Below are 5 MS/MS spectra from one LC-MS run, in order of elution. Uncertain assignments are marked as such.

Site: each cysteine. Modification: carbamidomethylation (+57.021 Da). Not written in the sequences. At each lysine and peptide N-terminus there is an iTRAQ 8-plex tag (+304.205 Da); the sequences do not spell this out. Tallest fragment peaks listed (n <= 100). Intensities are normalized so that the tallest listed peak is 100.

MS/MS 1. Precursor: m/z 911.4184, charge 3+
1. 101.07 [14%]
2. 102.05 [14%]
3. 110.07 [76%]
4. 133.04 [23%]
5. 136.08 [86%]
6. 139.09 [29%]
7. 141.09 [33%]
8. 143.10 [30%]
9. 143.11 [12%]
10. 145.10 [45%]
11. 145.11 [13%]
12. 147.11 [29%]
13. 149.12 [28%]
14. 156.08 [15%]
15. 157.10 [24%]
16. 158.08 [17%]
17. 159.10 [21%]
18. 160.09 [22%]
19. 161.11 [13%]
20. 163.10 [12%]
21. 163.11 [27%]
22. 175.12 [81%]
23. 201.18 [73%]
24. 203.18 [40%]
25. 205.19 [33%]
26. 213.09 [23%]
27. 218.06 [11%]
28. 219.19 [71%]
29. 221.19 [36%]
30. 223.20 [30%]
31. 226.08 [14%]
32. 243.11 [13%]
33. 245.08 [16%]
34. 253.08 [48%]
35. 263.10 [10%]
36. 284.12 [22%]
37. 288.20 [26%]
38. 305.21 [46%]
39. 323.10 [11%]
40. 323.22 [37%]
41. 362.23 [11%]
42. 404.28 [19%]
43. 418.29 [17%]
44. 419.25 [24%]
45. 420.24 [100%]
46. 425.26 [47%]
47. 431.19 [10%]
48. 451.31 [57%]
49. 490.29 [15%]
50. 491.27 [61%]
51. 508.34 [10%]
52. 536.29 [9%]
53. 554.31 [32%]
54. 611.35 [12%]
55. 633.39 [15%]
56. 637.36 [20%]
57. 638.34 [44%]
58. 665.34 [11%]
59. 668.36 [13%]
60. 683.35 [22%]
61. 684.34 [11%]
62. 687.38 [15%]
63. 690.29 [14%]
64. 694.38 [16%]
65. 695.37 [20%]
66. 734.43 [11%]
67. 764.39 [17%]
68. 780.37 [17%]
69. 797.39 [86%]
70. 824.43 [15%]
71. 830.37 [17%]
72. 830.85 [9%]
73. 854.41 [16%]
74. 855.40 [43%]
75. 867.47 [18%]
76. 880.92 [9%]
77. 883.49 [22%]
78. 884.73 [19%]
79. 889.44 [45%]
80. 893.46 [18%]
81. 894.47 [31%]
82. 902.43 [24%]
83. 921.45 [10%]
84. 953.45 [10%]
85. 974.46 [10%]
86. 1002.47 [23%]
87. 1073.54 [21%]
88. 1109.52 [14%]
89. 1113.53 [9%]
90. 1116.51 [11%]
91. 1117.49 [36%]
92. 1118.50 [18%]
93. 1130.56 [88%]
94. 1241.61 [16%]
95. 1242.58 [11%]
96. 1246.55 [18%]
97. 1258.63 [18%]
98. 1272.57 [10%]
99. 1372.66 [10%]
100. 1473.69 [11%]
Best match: N[+0.9840]AFGCFDENNQGYINEEHLR, 0.98
Calculated mass: 2731.2239 Da | Observed mass: 2731.233 Da
Explained peaks: 101.07 (immonium Q), 102.05 (immonium E), 110.07 (immonium H), 133.04 (immonium C(cam)), 136.08 (immonium Y), 175.12 (y1), 288.20 (y2), 420.24 (b1), 425.26 (y3), 491.27 (b2), 536.29 (y4-H2O), 554.31 (y4), 638.34 (b3), 665.34 (y5-H2O), 683.35 (y5), 695.37 (b4), 780.37 (y6-NH3), 797.39 (y6), 855.40 (b5), 893.46 (y7-NH3), 1002.47 (b6), 1073.54 (y8), 1113.53 (y9-NH3), 1117.49 (b7), 1130.56 (y9), 1241.61 (y10-NH3), 1246.55 (b8), 1258.63 (y10), 1372.66 (y11)

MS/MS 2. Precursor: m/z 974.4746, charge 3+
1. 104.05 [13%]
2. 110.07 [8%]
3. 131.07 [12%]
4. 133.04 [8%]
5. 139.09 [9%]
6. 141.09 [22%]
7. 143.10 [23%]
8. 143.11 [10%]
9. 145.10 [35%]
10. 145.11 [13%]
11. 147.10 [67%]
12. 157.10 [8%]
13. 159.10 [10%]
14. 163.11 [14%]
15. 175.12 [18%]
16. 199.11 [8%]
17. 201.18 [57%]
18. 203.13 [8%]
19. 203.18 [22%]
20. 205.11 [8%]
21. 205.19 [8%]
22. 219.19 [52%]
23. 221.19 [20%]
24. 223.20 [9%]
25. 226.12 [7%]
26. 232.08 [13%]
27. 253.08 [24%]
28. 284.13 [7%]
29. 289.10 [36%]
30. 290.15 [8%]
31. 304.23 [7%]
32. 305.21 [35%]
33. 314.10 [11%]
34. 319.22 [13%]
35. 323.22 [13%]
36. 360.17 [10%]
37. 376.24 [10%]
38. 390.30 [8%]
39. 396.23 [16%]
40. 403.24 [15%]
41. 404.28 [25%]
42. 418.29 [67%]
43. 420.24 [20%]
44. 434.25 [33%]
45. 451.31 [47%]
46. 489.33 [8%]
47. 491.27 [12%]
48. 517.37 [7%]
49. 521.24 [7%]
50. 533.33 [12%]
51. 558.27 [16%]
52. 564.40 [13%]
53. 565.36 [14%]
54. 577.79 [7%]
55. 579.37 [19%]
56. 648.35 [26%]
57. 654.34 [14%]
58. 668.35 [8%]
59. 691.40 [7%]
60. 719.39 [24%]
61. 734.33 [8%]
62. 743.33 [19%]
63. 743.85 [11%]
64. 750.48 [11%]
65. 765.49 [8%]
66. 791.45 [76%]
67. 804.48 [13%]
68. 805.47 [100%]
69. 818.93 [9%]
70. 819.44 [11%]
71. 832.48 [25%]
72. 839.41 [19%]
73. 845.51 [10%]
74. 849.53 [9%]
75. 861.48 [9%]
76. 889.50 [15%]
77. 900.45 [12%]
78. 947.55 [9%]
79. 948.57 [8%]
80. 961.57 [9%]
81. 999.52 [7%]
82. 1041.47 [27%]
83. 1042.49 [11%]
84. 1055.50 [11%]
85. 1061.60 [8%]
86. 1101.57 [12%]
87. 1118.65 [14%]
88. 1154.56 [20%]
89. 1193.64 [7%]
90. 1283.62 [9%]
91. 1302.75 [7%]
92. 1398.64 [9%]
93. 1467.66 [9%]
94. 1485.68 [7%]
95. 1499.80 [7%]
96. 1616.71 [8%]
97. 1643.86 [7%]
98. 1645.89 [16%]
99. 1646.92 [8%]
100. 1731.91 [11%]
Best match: DAYGQSDIEDSMICAGVPE[+14.0157]GGK, 0.80; alternatively another sequence or form, 0.20
Observed mass: 2920.402 Da
Explained peaks: 104.05 (immonium M), 133.04 (immonium C(cam)), 289.10 (internal CAG), 403.24 (y5 2+), 420.24 (b1), 451.31 (y1), 491.27 (b2), 565.36 (y3), 654.34 (b3), 691.40 (y4-NH3), 805.47 (y5), 839.41 (b5), 961.57 (y7), 1041.47 (b7), 1154.56 (b8), 1283.62 (b9), 1398.64 (b10), 1467.66 (b11-H2O), 1485.68 (b11), 1616.71 (b12)

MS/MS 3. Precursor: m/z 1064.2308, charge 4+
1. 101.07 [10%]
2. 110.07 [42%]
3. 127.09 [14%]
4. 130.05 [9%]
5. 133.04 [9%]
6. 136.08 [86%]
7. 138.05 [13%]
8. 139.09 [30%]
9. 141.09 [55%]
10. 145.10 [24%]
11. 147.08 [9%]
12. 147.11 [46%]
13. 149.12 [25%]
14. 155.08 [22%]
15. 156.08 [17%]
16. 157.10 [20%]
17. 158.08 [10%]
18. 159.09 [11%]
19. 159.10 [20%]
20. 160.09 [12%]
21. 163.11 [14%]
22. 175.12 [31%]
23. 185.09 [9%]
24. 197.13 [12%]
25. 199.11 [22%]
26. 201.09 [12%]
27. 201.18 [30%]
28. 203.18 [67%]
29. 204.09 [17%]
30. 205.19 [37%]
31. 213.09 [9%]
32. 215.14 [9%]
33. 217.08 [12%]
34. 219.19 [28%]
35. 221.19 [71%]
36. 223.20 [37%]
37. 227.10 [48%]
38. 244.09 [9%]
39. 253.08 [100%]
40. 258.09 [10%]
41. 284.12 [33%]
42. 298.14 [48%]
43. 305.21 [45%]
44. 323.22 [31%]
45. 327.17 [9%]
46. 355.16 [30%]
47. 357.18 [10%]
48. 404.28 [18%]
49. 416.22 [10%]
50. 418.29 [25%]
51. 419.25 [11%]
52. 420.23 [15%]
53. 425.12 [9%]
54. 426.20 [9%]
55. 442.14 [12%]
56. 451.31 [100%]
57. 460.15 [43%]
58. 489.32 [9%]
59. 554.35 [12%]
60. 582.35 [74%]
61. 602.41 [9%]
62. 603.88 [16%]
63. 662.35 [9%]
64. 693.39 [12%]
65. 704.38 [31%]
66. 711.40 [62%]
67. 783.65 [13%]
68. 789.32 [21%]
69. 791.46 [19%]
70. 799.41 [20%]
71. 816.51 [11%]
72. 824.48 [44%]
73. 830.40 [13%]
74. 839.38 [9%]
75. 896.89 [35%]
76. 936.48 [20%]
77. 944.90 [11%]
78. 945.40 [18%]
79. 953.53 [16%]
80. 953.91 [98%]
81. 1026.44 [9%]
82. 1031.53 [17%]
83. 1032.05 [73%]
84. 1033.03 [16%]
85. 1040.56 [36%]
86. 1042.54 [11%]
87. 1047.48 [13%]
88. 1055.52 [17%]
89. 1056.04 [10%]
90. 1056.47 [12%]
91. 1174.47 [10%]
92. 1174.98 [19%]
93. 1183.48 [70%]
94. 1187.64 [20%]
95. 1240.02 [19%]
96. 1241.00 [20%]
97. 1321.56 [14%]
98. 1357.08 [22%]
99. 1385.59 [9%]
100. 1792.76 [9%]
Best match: NWGHHWNEN[-17.0265]GASDNPCSDIYAGPEAFSEIEMK, 0.35; alternatively NWGHHWN[-17.0265]ENGASDNPCSDIYAGPEAFSEIEMK, 0.35; alternatively another sequence or form, 0.30
Same sequence; the site is what is uncertain.
Observed mass: 4252.894 Da
Explained peaks (top candidate): 110.07 (immonium H), 133.04 (immonium C(cam)), 136.08 (immonium Y), 159.09 (immonium W), 284.12 (internal GPE), 298.14 (internal PEA), 355.16 (internal AGPE), 451.31 (y1), 460.15 (internal PCSD), 582.35 (y2), 662.35 (b3), 693.39 (y3-H2O), 711.40 (y3), 789.32 (b18 3+), 799.41 (b4), 824.48 (y4), 839.38 (b12 2+), 896.89 (b13 2+), 936.48 (b5), 944.90 (b14-H2O 2+), 945.40 (b14-NH3 2+), 953.53 (y5), 953.91 (b14 2+), 1040.56 (y6), 1174.47 (b18-H2O 2+), 1174.98 (b18-NH3 2+), 1183.48 (b18 2+), 1187.64 (y7), 1240.02 (b19 2+), 1321.56 (b20 2+), 1357.08 (b21 2+), 1385.59 (b22 2+), 1792.76 (b13)

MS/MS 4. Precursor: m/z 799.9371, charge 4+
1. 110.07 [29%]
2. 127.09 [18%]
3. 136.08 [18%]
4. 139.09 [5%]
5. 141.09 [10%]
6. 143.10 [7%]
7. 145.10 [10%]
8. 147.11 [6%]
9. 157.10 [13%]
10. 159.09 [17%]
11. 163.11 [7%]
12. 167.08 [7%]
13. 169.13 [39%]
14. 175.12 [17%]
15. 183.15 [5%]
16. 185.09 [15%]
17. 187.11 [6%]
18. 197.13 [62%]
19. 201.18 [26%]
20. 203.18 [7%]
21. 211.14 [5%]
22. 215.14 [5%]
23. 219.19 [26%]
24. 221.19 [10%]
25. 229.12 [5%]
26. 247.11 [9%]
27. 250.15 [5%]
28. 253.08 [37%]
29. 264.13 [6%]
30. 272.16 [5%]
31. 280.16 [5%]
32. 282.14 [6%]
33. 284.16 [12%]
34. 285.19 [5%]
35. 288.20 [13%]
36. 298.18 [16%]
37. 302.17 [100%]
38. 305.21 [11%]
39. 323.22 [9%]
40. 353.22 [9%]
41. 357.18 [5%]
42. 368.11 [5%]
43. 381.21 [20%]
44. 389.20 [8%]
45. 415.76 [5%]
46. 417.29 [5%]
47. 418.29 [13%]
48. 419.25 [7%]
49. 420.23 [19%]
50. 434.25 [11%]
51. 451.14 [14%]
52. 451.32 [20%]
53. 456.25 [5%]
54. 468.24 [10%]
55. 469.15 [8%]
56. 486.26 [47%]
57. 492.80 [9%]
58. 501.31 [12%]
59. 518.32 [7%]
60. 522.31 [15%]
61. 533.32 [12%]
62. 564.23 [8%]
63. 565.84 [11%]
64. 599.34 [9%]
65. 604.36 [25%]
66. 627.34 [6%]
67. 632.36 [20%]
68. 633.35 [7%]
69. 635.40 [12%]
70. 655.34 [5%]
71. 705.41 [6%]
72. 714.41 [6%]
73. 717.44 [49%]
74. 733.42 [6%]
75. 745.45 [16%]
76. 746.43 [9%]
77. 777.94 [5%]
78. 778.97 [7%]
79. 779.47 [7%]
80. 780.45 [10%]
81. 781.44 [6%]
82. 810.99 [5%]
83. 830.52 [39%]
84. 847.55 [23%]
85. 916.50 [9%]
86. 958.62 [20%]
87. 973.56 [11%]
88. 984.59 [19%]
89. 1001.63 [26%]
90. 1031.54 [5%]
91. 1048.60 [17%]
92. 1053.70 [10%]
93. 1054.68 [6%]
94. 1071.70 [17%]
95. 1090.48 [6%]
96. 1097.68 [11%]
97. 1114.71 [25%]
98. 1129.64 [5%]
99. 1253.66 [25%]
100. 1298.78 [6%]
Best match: NVNIIDVDGNGITTIVPGTFTDLPHLR picked at isotope +1, 0.40; alternatively NVNIIDVDGN[+0.9840]GITTIVPGTFTDLPHLR, 0.30; alternatively another sequence or form, 0.30
Either deamidation, or the instrument picked a heavier isotope.
Observed mass: 3195.719 Da (M+1 peak)
Explained peaks (top candidate): 110.07 (immonium H), 175.12 (y1), 288.20 (y2), 518.32 (b2), 522.31 (y4), 627.34 (y11 2+), 632.36 (b3), 635.40 (y5), 733.42 (y13 2+), 745.45 (b4), 973.56 (b6), 1253.66 (y11)

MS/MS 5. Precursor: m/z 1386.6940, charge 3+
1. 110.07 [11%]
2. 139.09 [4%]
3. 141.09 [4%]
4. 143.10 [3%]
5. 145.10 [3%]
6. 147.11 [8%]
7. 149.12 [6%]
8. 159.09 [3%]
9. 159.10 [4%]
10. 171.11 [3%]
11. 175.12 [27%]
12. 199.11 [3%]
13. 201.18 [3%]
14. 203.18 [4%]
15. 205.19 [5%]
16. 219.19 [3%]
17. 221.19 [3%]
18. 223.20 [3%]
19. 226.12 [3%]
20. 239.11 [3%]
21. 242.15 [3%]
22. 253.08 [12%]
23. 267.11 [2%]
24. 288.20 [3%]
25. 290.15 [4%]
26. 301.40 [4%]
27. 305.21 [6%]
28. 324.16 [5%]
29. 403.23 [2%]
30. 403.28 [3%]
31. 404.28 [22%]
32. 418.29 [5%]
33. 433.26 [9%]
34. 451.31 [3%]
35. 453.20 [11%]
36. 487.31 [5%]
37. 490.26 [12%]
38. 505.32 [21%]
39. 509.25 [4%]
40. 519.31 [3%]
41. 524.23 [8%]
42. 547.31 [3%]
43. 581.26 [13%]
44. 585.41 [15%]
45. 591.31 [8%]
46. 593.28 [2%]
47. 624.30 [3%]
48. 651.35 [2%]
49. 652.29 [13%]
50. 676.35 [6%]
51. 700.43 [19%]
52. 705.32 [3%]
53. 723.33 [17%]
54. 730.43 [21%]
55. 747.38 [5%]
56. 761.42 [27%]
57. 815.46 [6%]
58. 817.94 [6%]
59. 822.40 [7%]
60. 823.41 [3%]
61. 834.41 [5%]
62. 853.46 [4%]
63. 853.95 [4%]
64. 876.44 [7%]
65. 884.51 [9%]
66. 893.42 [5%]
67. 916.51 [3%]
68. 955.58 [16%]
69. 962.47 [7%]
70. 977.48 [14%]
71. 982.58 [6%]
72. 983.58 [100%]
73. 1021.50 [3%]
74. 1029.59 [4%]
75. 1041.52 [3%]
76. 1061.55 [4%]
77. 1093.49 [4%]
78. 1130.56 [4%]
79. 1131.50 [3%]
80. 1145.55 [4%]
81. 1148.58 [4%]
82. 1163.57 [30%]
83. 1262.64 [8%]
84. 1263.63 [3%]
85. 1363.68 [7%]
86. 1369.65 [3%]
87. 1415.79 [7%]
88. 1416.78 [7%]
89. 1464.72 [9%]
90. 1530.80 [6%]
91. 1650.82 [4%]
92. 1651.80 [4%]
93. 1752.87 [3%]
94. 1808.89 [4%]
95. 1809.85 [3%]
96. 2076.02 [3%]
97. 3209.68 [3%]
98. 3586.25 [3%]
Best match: QNEASQVSITSTDFFTHENWNSWLLTN[+0.9840]DIALIR picked at isotope +2, 0.90
Calculated mass: 4155.0492 Da | Observed mass: 4157.060 Da (M+2 peak)
Explained peaks: 110.07 (immonium H), 159.09 (immonium W), 175.12 (y1), 288.20 (y2), 433.26 (b1), 519.31 (a2), 547.31 (b2), 585.41 (y5), 676.35 (b3), 700.43 (y6), 747.38 (b4), 815.46 (y7), 916.51 (y8), 962.47 (b6), 1029.59 (y9), 1061.55 (b7), 1130.56 (b8-H2O), 1148.58 (b8), 1163.57 (y19-H2O 2+), 1415.79 (y12), 1416.78 (y12 iso1)

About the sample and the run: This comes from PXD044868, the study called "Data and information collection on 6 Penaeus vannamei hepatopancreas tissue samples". Sampled organism(s): Penaeus vannamei. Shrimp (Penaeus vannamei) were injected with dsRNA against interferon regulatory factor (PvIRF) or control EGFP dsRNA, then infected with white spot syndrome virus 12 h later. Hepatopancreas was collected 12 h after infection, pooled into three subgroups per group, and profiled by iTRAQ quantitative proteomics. Sample conditions: material: hepatopancreas; treatment: white spot syndrome virus infection; time: 12 h post infection. Digestion was done with trypsin. Measurements were performed with Q Exactive HF as the instrument.